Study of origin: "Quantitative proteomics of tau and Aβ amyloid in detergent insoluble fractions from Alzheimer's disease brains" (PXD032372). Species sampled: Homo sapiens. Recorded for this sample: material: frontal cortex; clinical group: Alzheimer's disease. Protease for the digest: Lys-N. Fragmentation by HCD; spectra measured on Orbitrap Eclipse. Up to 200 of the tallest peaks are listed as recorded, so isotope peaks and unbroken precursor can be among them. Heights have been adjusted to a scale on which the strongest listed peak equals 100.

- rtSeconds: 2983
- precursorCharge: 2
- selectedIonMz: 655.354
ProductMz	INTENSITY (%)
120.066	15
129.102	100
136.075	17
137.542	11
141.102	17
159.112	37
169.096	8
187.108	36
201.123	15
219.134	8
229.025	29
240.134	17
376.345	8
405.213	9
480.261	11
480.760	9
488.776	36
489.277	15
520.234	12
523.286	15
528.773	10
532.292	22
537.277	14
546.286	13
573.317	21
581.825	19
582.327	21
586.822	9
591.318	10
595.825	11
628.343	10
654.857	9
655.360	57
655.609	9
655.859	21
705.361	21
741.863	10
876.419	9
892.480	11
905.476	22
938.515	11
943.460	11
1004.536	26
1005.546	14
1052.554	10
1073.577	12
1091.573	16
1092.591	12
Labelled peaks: 120.066 y1 +T, 219.134 y2 +V, 1052.554 y10, 591.318 y11^2 +E, 405.213 b3 +KEF, 520.234 b4 +D, 705.361 b6 +GK, 905.476 b8 +SL, 1004.536 b9 +V, 1091.573 b10 +S, 546.286 b10^2, 595.825 b11^2 +V, 201.123 y2-H2O, 240.134 b2-H2O, 1073.577 b10-H2O, 537.277 b10-H2O^2, 586.822 b11-H2O^2, 1005.546 b9 isotope
Candidate: KEFDGKSLVSVT [almost certain]
Mods: none
Formula: C58H96N14O20
Calculated mass: 1308.6925 Da
Matched intensity: 30%
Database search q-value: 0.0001
Stretches of unproven order: G5-K6, S7-L8